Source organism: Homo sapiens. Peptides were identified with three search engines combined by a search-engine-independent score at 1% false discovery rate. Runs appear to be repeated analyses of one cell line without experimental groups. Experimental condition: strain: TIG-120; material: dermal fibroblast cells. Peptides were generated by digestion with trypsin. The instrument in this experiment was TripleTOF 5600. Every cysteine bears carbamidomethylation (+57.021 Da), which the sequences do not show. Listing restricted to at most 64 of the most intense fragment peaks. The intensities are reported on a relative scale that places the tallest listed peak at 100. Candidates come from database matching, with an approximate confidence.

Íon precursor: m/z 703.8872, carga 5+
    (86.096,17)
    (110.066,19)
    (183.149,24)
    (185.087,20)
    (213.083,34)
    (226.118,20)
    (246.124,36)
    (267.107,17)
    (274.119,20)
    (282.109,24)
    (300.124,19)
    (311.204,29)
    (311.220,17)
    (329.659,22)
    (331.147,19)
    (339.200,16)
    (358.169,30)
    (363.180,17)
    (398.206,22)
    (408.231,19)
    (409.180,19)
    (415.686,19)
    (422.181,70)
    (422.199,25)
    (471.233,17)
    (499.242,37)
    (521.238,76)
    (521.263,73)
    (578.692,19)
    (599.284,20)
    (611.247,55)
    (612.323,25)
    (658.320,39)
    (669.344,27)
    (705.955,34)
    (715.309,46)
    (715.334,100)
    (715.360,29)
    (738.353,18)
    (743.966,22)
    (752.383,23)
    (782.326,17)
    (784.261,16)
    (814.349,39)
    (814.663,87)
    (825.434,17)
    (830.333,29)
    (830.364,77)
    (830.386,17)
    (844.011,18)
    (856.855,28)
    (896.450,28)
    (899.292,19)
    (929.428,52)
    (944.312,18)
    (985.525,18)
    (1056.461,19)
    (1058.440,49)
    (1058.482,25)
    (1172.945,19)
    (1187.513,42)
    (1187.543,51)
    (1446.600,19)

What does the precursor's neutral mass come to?
3514.400 Da, which is the difference m/z − 1.00728 multiplied by 5.

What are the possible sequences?
#1 AGPLCLGTGCSPDNGGCEHECVEEVDGHVSCR - 99%

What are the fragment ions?
86.10 immonium L/I | 226.12 b3 | 329.66 y5++ | 331.15 internal CLG | 339.20 b4 | 358.17 y6++ | 415.69 y7++ | 422.18 y3 | 499.24 b5 | 521.26 y4 | 612.32 b6 | 658.32 y5 | 669.34 b7 | 705.96 y18+++ | 715.31 y12-NH3++ | 715.33 y6 | 743.97 y19+++ | 752.38 b8-H2O | 814.66 y21+++ | 830.36 y7 | 856.86 y14++ | 929.43 y8 | 1056.46 b11-H2O | 1058.44 y18++ | 1058.48 y9 | 1172.95 y20++ | 1187.51 y10 | 1446.60 y12

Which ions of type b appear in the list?
b3, b4, b5, b6 and b7.

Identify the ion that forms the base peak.
The peak at m/z 715.334 is the ion y6, which here means the last 6 residues (GHVSCR), charge 1+.